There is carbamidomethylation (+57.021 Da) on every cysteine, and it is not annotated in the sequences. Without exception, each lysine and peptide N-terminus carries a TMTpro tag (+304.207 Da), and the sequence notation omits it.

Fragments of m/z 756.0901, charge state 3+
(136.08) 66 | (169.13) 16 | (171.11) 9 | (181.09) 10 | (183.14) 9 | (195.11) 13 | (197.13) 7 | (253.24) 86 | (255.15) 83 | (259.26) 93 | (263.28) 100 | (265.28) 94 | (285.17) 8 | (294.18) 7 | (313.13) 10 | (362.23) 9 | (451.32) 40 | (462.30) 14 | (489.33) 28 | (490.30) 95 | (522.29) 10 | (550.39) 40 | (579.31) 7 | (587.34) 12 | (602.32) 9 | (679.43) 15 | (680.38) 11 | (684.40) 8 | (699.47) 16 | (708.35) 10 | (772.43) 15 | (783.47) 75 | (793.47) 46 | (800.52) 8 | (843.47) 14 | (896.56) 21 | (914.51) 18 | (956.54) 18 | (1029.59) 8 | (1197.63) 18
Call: GQPPVIDGELYNEVK 99%
Modifications: only the fixed ones; Bond coverage: 12 of 14; Residues the ladder does not order: D7-E9
Fragment assignments:
mz,ion
490.30,b2
783.47,b5
136.08,Imm-Y
793.47,y4
451.32,y1
550.39,y2
896.56,b6
956.54,y5
1197.63,b9
679.43,y3
462.30,a2
587.34,b3
522.29,internal PPVID
362.23,b1
684.40,b4
197.13,internal PV
294.18,internal PPV
579.31,internal PPVIDG

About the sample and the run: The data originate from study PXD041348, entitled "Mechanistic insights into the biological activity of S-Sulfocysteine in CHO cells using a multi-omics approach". Derived from Cricetulus griseus. The sample: run type: fraction series; strain: CHO-K1 GS; material: cells; extract: tryptic peptides, high pH reversed-phase fraction; fraction: fraction 2. The peptides result from digestion with trypsin. Spectra were acquired on timsTOF Pro.